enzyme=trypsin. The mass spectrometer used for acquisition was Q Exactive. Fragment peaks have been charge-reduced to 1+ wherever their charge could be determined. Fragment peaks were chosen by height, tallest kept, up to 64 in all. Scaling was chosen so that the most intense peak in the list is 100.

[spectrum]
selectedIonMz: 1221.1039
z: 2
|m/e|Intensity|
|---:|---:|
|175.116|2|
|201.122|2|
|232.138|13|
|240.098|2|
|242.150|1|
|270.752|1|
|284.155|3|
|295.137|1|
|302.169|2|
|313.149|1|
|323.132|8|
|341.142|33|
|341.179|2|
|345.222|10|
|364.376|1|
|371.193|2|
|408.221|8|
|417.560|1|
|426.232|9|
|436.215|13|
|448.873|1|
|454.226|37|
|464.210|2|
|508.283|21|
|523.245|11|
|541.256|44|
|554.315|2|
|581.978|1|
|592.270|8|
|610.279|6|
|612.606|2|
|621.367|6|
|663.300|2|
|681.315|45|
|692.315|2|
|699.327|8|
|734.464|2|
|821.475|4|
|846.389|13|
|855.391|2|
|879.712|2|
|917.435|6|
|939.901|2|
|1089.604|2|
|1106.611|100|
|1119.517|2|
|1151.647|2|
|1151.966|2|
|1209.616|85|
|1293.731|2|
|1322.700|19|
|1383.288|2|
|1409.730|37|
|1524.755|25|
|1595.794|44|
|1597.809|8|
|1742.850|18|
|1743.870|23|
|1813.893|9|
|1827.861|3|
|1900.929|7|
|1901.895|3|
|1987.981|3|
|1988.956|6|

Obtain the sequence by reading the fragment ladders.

The precursor ion at m/z 1221.1039 carries charge 2+, so its neutral mass is 2440.193 Da.

Reading the y ions from the C-terminus, with water plus a proton (19.018) as the start:
y1 175.116: +156.098 = R
y2 232.138: +57.022 = G
y3 345.222: +113.084 = L/I
y4 508.283: +163.061 = Y
y5 621.367: +113.084 = L/I
y7 821.475: +200.108 = tentatively L/I + S, or T + V, order unknown
y(n) 1106.611: +285.136 = tentatively E + R, or V + W, order unknown
y(n) 1209.616: +103.005 = C
y(n) 1322.700: +113.084 = L/I
y(n) 1409.730: +87.030 = S
y(n) 1524.755: +115.025 = D
y(n) 1595.794: +71.039 = A
y(n) 1742.850: +147.056 = F
y(n) 1813.893: +71.043 = A
y(n) 1900.929: +87.036 = S
y(n) 1987.981: +87.052 = S
MH+ minus the last y ion: 453.22 = a gap of unknown composition

b ladder, read from the N-terminal end, beginning with a proton (1.007):
b(n) 240.098: +239.091 = a gap of unknown composition
b(n) 341.142: +101.044 = T
b(n) 454.226: +113.084 = L/I
b(n) 541.256: +87.030 = S
b(n) 699.327: +158.071 = tentatively A + S, or G + T, order unknown
b(n) 846.389: +147.062 = F
b(n) 917.435: +71.046 = A

Sequence with mass gaps: [239.091 Da]TLSSAFADSLC[285.136 Da][200.108 Da]LYLGR. Read L as L or I.

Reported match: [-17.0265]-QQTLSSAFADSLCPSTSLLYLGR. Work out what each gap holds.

The gap of 239.091 is [-17.0265]-QQ, calculated 239.091.
The gap of 285.136 is PST, calculated 285.132.
The gap of 200.108 is SL, calculated 200.116.
Calculated mass 2440.194 Da; observed 2440.193 Da.

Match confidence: 99%
Interpreted peaks: y1 = 175.12, int LS = 201.12, y2 = 232.14, b2 = 240.10, int TLS-H2O = 284.16, int TLS = 302.17, a3 = 313.15, b3-H2O = 323.13, b3 = 341.14, y3 = 345.22, a4 = 426.23, b4-H2O = 436.22, b4 = 454.23, y4 = 508.28, b5-H2O = 523.25, b5 = 541.26, b6-H2O = 610.28, y5 = 621.37, b7-H2O = 681.32, b7 = 699.33, y7 = 821.48, b8 = 846.39, b9 = 917.44, y10 = 1106.61, y11 = 1209.62, y12 = 1322.70, y13 = 1409.73, y14 = 1524.76, y15 = 1595.79, y16 = 1742.85, y17 = 1813.89, y18 = 1900.93, y19 = 1987.98